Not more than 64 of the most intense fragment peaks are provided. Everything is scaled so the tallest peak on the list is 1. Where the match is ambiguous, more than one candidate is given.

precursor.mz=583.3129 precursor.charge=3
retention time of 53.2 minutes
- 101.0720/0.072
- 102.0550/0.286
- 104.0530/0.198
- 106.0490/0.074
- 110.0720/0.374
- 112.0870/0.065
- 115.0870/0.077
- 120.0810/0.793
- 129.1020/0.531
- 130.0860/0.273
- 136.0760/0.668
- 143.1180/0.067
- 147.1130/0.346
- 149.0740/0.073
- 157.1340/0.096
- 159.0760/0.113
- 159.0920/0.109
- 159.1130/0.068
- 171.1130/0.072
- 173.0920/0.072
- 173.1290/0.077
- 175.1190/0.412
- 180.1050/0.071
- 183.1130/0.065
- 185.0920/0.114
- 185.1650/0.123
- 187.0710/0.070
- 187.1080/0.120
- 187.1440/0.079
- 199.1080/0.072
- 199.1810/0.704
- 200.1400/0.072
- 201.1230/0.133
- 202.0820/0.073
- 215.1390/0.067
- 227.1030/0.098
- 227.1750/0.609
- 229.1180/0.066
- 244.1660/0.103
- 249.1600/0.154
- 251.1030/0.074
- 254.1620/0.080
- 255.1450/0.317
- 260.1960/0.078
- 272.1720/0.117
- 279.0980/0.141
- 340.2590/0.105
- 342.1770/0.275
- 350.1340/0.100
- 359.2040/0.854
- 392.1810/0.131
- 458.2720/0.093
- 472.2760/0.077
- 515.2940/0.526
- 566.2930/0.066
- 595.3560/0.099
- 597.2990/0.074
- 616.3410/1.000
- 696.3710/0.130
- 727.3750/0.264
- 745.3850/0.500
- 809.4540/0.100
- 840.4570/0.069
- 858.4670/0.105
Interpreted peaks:
- 102.0550: E immonium
- 112.0870: R-NH3 immonium
- 136.0760: Y immonium
- 159.0760: internal-AS
- 175.1190: y(1)
- 180.1050: y(3)²⁺
- 185.0920: internal-PS
- 187.0710: internal-DA
- 199.1810: a(2)
- 202.0820: internal-SN
- 227.1750: b(2)
- 251.1030: internal-YD-CO
- 279.0980: internal-YD
- 340.2590: b(3)
- 342.1770: y(3)-NH3
- 350.1340: internal-YDA
- 359.2040: y(3)
- 392.1810: internal-IYD
- 458.2720: y(4)
- 515.2940: y(5)
- 616.3410: y(6)
- 727.3750: y(7)-H2O
- 745.3850: y(7)
- 840.4570: y(8)-H2O
- 858.4670: y(8)
Possible peptides:
  LLIYDASNLETGVPSR	99%
Mods: none | Chemical formula: C77H126N20O26 | Mass error: +0.9 ppm | Bond coverage: 9 of 15 | Species: Homo sapiens

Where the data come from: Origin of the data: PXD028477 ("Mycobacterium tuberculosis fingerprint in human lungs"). Organisms in this study: Homo sapiens and Mycobacterium tuberculosis H37Rv. The digestion used trypsin. Acquisition was done on Q Exactive HF-X.